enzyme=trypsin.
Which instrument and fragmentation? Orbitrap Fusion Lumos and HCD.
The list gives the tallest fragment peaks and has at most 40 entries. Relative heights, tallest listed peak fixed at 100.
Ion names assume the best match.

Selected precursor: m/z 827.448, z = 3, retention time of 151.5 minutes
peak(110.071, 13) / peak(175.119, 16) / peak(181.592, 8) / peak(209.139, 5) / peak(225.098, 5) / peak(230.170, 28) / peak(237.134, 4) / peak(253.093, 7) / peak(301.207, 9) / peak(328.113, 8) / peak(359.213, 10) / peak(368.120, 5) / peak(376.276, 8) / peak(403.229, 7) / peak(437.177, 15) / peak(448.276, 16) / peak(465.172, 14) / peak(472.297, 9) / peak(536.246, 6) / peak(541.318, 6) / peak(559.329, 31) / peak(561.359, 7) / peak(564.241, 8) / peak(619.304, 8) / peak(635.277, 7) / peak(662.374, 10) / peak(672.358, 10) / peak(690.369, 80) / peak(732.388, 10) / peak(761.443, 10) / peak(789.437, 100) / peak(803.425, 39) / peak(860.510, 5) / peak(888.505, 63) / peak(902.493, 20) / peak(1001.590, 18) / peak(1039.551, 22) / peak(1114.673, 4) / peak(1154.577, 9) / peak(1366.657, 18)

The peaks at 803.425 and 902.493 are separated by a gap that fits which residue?
Measured gap 99.068 versus residue mass 99.068: a match to valine (V).

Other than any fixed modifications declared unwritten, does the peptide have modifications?
Yes. Present: a TMT 6/10/11-plex tag on the N-terminus.

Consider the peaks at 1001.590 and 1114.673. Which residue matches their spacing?
The gap amounts to 113.083; the matching residue is leucine or isoleucine (L/I) at residue mass 113.084.

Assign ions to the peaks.
175.12 is y1, 403.23 is y3, 619.30 is y5, 732.39 is y6, 803.43 is y7, 902.49 is y8, 1039.55 is y9, 1154.58 is y10, 1366.66 is y12, 359.21 is b1, 472.30 is b2, 559.33 is b3, 690.37 is b4, 789.44 is b5, 888.51 is b6, 1001.59 is b7, 1114.67 is b8, 541.32 is b3-H2O, 672.36 is b4-H2O, 662.37 is a4, 761.44 is a5, 860.51 is a6, 209.14 is int. HV-CO, 225.10 is int. DH-CO, 237.13 is int. HV, 253.09 is int. DH, 328.11 is int. PDD, 368.12 is int. DDH, 465.17 is int. PDDH, 564.24 is int. PDDHV, 635.28 is int. PDDHVA, 110.07 is H immonium, 230.17 is cleaved tag

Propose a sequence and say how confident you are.
[TMT6plex]-ELSMVVLLPDDHVALSEVER (99%)

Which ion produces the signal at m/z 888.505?
Assignment for m/z 888.505: b6, i.e. the first 6 residues (ELSMVV), charge 1+.

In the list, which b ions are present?
b1, b2, b3, b4, b5, b6, b7 and b8.

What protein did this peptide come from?
Serpin family B member 9 (A0A8D1A0S4), residues 345 to 364; the same sequence is also encoded elsewhere (other genes: 9).

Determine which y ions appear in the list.
y1, y3, y5, y6, y7, y8, y9, y10 and y12.